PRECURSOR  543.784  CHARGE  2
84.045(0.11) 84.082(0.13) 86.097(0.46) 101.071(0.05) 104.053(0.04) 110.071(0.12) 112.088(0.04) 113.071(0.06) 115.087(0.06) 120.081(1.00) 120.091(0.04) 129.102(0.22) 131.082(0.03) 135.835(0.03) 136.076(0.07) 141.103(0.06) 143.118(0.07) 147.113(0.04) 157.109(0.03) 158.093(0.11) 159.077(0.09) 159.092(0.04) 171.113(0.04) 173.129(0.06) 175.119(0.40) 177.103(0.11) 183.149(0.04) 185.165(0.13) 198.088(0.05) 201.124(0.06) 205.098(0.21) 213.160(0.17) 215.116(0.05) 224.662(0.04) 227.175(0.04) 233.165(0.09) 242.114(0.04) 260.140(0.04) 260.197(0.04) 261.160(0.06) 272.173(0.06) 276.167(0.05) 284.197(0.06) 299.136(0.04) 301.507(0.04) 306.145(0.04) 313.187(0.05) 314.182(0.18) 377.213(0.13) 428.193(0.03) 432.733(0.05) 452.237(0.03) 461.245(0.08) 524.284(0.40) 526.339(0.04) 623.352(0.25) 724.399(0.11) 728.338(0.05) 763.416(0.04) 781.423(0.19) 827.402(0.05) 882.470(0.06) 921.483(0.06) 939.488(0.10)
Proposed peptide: FGTGTVFTTR, firm
Modifications: none
Theoretical neutral mass: 1085.5506 Da
Bonds covered: 9 of 9
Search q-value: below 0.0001
Order not shown by the fragments: none
Labelled peaks: immonium R-NH3 at 112.09, immonium F at 120.08, internal-GT-CO at 131.08, y1-H2O at 157.11, y1-NH3 at 158.09, internal-GT at 159.08, internal-TV-CO at 173.13, y1 at 175.12, a2 at 177.10, internal-TV at 201.12, b2 at 205.10, y2 at 276.17, b3 at 306.15, y3 at 377.21, y8-H2O++ at 432.73, y9-H2O++ at 461.25, y4 at 524.28, y5 at 623.35, y6 at 724.40, y7-H2O at 763.42, y7 at 781.42, y8 at 882.47, y9-H2O at 921.48, y9 at 939.49

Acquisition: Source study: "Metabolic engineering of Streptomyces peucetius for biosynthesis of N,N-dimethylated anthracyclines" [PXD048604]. Species sampled: Streptomyces peucetius subsp. caesius. Peptides were produced with trypsin as the protease. Setup: Q Exactive HF, HCD.